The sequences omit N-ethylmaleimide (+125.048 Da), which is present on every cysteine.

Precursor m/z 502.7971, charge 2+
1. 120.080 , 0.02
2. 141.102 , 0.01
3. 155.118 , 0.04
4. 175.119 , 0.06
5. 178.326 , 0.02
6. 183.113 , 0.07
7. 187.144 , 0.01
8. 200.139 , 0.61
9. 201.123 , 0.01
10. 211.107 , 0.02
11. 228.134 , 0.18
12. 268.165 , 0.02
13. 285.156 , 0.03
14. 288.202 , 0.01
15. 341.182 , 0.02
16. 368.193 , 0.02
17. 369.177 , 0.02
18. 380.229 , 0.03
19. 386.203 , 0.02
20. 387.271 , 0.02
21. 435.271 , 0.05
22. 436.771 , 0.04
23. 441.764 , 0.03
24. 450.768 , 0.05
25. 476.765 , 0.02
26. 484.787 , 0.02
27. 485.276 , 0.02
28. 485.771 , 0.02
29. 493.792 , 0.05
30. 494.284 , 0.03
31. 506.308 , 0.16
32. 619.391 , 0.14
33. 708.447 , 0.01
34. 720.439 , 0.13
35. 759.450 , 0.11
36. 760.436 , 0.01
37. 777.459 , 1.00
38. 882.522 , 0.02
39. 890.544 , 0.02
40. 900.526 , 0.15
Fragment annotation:
175.119	y1
288.202	y2
435.271	y3
506.308	y4
619.391	y5
720.439	y6
777.459	y7
890.544	y8
228.134	b2
285.156	b3
386.203	b4
759.450	y7-H2O
760.436	y7-NH3
380.229	y7-H2O++
436.771	y8-H2O++
211.107	b2-NH3
368.193	b4-H2O
369.177	b4-NH3
200.139	a2
493.792	parent-H2O++
494.284	parent-NH3++
120.080	immonium F
Peptide call: NLGTLAFLR
Assignment confidence: very high, 99%
Mods: none
Formula: C46H77N13O12
Mass error: -1.8 ppm
Share of listed intensity explained: 83%
Termini: one end was not made by the enzyme
Residues the ladder does not order: none

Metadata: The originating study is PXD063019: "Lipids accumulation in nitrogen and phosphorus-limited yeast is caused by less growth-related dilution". Species listed for the study: Yarrowia lipolytica and Rhodotorula toruloides. The sample: strain: IFO0880; material: cells; method: label-free data-dependent acquisition, Orbitrap Fusion Lumos. Proteins were subjected to digestion with trypsin. Precursor fragmentation: HCD.